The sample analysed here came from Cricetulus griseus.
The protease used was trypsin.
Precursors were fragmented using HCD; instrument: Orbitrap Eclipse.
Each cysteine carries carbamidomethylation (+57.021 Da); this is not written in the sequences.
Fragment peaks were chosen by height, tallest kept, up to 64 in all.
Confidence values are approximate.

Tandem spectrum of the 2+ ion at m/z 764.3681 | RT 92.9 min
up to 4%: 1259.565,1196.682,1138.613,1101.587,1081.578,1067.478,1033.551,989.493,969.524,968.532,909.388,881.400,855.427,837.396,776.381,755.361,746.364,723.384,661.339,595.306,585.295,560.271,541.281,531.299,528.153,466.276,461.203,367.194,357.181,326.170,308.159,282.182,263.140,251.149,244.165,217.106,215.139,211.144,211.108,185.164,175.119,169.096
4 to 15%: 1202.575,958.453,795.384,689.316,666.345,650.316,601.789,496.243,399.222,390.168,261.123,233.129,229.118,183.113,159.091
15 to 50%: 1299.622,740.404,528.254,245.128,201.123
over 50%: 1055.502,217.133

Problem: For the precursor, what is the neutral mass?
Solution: The value is 1526.722 Da, the product of (m/z − 1.00728) and 2.

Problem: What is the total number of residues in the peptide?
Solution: 13 amino acid residues.

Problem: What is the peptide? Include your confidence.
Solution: EVPFPYEAVEGYK 0.99

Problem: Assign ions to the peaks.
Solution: 201.123: a2 | 211.108: b2-H2O | 217.133: int PF-CO | 229.118: b2 | 233.129: int PY-CO | 245.128: int PF | 261.123: int PY | 308.159: b3-H2O | 326.170: b3 | 367.194: y3 | 390.168: int PYE | 461.203: int PYEA | 496.243: y4 | 528.254: y9^2+ | 560.271: int PYEAV | 595.306: y5 | 601.789: y10^2+ | 650.316: y11^2+ | 666.345: y6 | 689.316: int PYEAVE | 755.361: prec-H2O^2+ | 795.384: y7 | 958.453: y8 | 1055.502: y9 | 1202.575: y10 | 1299.622: y11

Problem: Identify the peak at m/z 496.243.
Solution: Peak m/z 496.243 -> y4: the last 4 residues (EGYK), charge 1+.

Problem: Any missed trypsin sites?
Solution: None were missed.

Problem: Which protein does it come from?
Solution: A-kinase anchor protein 1, mitochondrial (Akap1, A0A8C2LIQ2), residues 174 to 186; it is shared, with other genes numbering 1.